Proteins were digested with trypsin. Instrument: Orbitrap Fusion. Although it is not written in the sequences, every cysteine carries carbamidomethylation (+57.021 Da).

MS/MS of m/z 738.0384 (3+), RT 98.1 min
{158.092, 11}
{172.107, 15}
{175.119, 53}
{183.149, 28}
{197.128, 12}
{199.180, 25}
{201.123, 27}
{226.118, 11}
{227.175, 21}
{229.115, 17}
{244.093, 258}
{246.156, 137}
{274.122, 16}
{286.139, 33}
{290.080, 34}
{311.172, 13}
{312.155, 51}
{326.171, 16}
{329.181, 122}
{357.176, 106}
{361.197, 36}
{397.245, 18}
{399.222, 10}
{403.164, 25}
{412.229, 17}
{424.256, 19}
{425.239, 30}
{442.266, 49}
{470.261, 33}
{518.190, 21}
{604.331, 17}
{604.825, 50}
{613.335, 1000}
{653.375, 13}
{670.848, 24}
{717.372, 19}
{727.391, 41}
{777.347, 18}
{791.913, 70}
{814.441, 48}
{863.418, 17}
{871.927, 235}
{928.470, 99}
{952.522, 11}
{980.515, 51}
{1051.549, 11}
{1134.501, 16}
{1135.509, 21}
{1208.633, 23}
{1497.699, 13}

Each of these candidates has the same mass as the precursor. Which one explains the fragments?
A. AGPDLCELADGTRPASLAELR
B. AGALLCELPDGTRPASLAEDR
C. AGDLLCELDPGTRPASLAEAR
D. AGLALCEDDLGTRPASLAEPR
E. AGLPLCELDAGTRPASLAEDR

Answer: C (AGDLLCELDPGTRPASLAEAR).

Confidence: very strong, 99%
Annotated peaks: y1-NH3 158.092 | y1 175.119 | int. LL-CO 199.180 | int. SL 201.123 | int. LL 227.175 | b3 244.093 | y2 246.156 | int. LC 274.122 | int. GDL 286.139 | int. CE 290.080 | int. LDP 326.171 | a4 329.181 | b4 357.176 | int. GDLL 399.222 | int. LCE 403.164 | int. PGTR 412.229 | a5 442.266 | b5 470.261 | int. CELD 518.190 | y12-H2O++ 604.331 | y12-NH3++ 604.825 | y12++ 613.335 | y13++ 670.848 | y14++ 727.391 | y15++ 791.913 | y8 814.441 | y16-NH3++ 863.418 | y16++ 871.927 | y17++ 928.470 | y12-NH3 1208.633